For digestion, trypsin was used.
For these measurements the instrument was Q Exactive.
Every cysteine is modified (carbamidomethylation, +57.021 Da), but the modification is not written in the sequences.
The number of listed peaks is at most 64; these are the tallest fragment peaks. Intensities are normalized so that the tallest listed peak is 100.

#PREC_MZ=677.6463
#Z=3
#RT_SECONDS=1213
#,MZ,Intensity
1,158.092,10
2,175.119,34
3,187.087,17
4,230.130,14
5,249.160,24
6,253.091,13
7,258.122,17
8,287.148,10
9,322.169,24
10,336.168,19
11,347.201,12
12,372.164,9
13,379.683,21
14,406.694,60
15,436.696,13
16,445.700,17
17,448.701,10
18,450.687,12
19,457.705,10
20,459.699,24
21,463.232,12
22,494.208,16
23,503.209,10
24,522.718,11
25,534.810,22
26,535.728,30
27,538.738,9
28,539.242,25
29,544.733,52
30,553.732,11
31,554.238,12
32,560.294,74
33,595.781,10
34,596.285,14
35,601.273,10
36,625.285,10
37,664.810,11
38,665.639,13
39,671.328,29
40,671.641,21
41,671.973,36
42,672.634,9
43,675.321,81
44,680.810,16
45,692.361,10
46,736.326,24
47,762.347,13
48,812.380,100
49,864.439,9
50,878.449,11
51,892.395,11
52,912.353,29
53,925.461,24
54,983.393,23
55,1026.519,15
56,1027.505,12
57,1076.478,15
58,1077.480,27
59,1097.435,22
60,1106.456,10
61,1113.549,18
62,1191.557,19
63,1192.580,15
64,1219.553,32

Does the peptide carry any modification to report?
No, nothing to report.

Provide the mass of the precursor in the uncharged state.
2029.917 Da = 3 × (m/z − 1.00728).

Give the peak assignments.
158.092: y(1)-NH3, 175.119: y(1), 253.091: internal-HD, 287.148: b(2)-NH3, 336.168: b(5) 2+, 379.683: b(6) 2+, 406.694: y(6) 2+, 450.687: b(7)-H2O 2+, 459.699: b(7) 2+, 463.232: y(7) 2+, 494.208: b(8)-H2O 2+, 503.209: b(8) 2+, 544.733: b(9)-H2O 2+, 553.732: b(9) 2+, 554.238: b(9) 2+ isotope, 560.294: y(4), 601.273: b(10)-H2O 2+, 671.328: b(5), 671.641: prec-H2O 3+, 671.973: prec-NH3 3+, 675.321: y(5), 680.810: y(11) 2+, 736.326: b(12) 2+, 812.380: y(6), 925.461: y(7), 1026.519: y(8), 1106.456: b(9), 1113.549: y(9), 1191.557: a(10), 1219.553: b(10)

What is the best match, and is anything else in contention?
1. FRETHSCSTLHDWQAR: 99%